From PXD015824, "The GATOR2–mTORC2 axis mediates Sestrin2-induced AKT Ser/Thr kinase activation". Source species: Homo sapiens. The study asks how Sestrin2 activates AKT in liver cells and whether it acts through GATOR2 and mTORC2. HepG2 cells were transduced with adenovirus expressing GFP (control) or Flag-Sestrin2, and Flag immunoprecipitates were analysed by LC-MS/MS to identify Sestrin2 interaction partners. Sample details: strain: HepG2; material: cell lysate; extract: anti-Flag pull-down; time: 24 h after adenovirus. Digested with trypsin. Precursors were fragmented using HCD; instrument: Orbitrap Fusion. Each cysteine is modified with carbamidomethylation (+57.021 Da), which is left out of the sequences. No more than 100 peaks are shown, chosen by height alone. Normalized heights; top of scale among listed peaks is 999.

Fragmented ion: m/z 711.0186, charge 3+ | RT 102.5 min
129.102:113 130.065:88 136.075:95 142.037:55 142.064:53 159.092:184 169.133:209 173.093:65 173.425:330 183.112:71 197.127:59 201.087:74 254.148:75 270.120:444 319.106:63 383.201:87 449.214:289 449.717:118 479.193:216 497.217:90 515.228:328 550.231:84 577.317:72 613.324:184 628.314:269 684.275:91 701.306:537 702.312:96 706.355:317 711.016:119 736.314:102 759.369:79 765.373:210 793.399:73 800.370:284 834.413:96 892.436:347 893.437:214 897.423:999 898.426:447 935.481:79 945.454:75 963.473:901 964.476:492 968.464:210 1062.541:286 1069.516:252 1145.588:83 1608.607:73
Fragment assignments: 136.08 Imm-Y, 159.09 Imm-W, 169.13 PV-CO internal, 173.09 TA internal, 197.13 PV internal, 270.12 y2, 319.11 CSA internal, 383.20 y3, 449.21 y8++, 449.72 y8++ M+1, 479.19 WYE internal, 515.23 PVCSA internal, 550.23 YEWA internal, 577.32 b4, 628.31 PVCSAI internal, 684.28 y6-NH3, 701.31 y6, 702.31 y6 M+1, 706.36 b5, 711.02 p+++, 800.37 y7, 892.44 b6, 893.44 b6 M+1, 897.42 y8, 898.43 y8 M+1, 935.48 a7, 945.45 b7-H2O, 963.47 b7, 964.48 b7 M+1, 968.46 y9, 1062.54 b8, 1069.52 y10, 1145.59 b9-H2O
Top hit: KVWYEWAVTAPVCSAIHN
Probability: 99%
Molecular formula: C99H143N25O26S | Precursor error: -0.8 ppm | Bond coverage: 11 of 17 | Protein match: Protein arginine N-methyltransferase 5 (PRMT5, O14744) | Position in protein: 610-627 | Precursor neutral mass: 2130.034 Da | Specificity: one end was not made by the enzyme | Order not fixed by the main ion series: K1-Y4, C13-A15, H17-N18